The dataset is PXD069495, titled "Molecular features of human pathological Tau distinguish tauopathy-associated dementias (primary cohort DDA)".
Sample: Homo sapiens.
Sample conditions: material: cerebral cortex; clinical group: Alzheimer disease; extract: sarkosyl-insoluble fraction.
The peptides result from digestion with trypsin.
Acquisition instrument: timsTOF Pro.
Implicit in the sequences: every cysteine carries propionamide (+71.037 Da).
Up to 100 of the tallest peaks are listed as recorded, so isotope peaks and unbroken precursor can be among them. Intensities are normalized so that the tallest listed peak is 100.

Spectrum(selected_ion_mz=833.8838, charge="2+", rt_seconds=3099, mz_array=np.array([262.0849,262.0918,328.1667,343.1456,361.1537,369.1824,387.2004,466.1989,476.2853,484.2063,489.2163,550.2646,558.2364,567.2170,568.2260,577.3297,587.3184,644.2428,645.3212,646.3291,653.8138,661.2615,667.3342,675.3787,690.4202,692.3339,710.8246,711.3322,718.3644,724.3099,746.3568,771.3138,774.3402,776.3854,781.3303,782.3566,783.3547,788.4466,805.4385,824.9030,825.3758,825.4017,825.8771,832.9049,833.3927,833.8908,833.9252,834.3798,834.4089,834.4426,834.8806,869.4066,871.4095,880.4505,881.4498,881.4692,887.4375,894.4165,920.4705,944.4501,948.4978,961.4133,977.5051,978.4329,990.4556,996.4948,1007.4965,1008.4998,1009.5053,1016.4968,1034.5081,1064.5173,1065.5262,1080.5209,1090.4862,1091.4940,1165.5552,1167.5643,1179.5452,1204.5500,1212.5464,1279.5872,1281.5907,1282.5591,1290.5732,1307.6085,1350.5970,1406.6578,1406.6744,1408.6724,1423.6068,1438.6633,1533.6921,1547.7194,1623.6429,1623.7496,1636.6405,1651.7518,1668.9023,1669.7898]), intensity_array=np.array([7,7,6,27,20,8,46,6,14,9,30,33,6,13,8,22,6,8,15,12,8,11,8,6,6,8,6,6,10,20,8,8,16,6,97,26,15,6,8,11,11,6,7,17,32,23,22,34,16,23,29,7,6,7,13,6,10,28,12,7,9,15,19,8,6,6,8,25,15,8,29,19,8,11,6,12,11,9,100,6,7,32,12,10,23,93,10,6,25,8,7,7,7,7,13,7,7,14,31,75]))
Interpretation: CSVQNGLLGCYPDR, probability 0.99
Modified residues: only the fixed ones; Theoretical neutral mass: 1665.7603 Da; Precursor mass error: -4.4 ppm; Explained intensity: 25%; From protein: IgGFc-binding protein (FCGBP, Q9Y6R7); Organism: Homo sapiens; Measured neutral mass: 1665.753 Da
Interpreted peaks: y(6)+ = 781.3303, y(3)+ = 387.2004, y(4)+ = 550.2646, b(4)+ = 489.2163, y(7)+ = 894.4165, b(3)-H2O+ = 343.1456, parent++ = 833.8908, y(5)+ = 724.3099, b(3)+ = 361.1537, y(9)+ = 1064.5173, parent-NH3++ = 825.3758, y(8)+ = 1007.4965, y(11)++ = 653.8138, y(9)+ iso1 = 1065.5262, y(3)-H2O+ = 369.1824, parent-NH3++ iso1 = 825.8771, b(2)+ = 262.0849, b(8)-NH3+ = 869.4066